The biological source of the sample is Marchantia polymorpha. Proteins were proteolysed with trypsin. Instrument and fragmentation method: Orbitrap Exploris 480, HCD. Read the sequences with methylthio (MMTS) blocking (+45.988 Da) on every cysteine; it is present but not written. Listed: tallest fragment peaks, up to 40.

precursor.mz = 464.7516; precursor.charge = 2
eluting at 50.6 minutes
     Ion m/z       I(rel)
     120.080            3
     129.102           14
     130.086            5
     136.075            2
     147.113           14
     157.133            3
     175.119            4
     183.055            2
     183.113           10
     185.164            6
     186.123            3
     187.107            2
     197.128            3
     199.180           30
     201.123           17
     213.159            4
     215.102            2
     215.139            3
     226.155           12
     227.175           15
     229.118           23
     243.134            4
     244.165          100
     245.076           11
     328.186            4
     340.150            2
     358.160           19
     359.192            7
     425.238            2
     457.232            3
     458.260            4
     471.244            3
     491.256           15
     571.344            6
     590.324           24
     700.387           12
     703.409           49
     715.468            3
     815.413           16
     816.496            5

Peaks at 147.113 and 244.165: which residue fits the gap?
Observed 97.052, residue mass 97.053, matched to proline (P).

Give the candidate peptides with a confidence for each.
LDELVDPK
Probability: 99%

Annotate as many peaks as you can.
- 129.102: y(1)-18
- 130.086: y(1)-17
- 147.113: y(1)
- 185.164: int(LV-28)
- 187.107: int(VD-28)
- 201.123: a(2)
- 213.159: int(LV)
- 215.102: int(VD)
- 215.139: int(EL-28)
- 226.155: y(2)-18
- 229.118: b(2)
- 243.134: int(EL)
- 244.165: y(2)
- 245.076: int(DE)
- 328.186: int(LVD)
- 340.150: b(3)-18
- 358.160: b(3)
- 359.192: y(3)
- 425.238: int(LVDP)
- 457.232: int(DELV)
- 458.260: y(4)
- 471.244: b(4)
- 571.344: y(5)
- 700.387: y(6)
- 815.413: y(7)

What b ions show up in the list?
b2, b3 and b4.

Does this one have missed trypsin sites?
There are none.